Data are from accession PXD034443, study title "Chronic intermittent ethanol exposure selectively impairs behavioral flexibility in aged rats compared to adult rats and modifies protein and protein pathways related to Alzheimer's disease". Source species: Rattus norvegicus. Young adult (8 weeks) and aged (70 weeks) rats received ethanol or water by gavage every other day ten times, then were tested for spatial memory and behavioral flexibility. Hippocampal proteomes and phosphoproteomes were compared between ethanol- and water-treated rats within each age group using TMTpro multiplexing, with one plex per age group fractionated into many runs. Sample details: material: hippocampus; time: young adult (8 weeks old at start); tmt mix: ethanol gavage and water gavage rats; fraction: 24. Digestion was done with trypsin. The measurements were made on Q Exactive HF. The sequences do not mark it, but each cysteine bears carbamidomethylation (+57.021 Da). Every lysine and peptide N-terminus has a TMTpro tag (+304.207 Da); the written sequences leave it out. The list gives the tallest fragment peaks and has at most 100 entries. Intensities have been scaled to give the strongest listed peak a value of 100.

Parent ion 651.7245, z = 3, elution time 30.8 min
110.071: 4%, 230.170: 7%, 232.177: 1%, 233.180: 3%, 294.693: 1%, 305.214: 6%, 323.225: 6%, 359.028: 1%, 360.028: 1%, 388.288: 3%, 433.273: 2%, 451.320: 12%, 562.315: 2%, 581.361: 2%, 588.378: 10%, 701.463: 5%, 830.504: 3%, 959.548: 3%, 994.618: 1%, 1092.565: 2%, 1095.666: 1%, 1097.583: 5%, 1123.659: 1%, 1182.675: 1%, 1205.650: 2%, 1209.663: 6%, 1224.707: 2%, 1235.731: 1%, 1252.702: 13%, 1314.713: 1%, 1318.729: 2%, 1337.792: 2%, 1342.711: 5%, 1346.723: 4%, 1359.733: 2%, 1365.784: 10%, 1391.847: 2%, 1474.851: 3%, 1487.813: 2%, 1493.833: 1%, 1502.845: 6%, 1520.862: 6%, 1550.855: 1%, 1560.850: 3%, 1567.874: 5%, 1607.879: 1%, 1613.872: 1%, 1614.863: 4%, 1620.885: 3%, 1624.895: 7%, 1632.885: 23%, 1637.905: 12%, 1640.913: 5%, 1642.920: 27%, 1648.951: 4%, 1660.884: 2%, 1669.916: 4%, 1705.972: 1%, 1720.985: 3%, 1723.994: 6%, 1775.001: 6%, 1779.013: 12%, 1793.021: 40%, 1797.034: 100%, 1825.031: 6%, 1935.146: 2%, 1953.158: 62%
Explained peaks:
110.071 → imm H
294.693 → y2(2+)
305.214 → intact tag
433.273 → b1
451.320 → y1
562.315 → b2
588.378 → y2
701.463 → y3
830.504 → y4
959.548 → y5
994.618 → b3
1095.666 → a4
1123.659 → b4
1224.707 → a5
1252.702 → b5
1337.792 → a6
1365.784 → b6
1391.847 → y6
1474.851 → a7
1502.845 → b7
1953.158 → parent
Top candidate: QEKEELHK
Match confidence: near certain
Calculated monoisotopic mass: 1952.1513 Da
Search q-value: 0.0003
Protein: Serine/threonine-protein kinase MRCK beta (Cdc42bpb, Q7TT49)
Location: 540-547
Protein's organism: Rattus norvegicus
Precursor neutral mass: 1952.152 Da
Order not fixed by the main ion series: none